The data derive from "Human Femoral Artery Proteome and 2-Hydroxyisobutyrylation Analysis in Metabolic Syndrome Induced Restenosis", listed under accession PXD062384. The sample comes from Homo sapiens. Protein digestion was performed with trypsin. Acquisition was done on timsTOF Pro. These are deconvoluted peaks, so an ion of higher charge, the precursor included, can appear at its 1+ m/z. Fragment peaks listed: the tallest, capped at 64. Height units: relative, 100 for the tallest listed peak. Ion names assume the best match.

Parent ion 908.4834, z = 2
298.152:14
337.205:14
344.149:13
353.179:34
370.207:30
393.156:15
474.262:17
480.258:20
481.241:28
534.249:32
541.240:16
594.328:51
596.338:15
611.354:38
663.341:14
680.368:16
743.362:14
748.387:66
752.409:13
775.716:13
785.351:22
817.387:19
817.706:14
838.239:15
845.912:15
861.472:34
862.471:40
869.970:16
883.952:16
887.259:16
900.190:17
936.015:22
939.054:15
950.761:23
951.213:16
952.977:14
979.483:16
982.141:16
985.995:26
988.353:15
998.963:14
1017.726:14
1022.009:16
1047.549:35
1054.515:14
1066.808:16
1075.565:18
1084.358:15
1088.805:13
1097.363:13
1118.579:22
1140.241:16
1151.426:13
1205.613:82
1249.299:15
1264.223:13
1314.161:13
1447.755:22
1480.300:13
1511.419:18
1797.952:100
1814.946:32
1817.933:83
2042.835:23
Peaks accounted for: {"y_4": 534.25, "y_6 +TL": 748.39, "y_7 +L": 861.47, "y_8 +W": 1047.55, "y_9 +A": 1118.58, "y_10 +S": 1205.61, "b_3 +QLQ": 370.21, "b_5 +QL": 611.35, "b_3-NH3": 353.18, "b_4-H2O": 480.26, "b_4-NH3": 481.24, "b_5-NH3": 594.33, "b_6-H2O": 680.37}
Likeliest peptide: QLQQLSAWLTLTEER, 0.99
Modifications: none | Molecular formula: C80H130N22O26 | Explained intensity: 33% | Backbone bonds with an ion: 7 of 14 | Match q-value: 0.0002 | Order not shown by the fragments: Q1-Q3, Q4-L5, T10-L11, T12-R15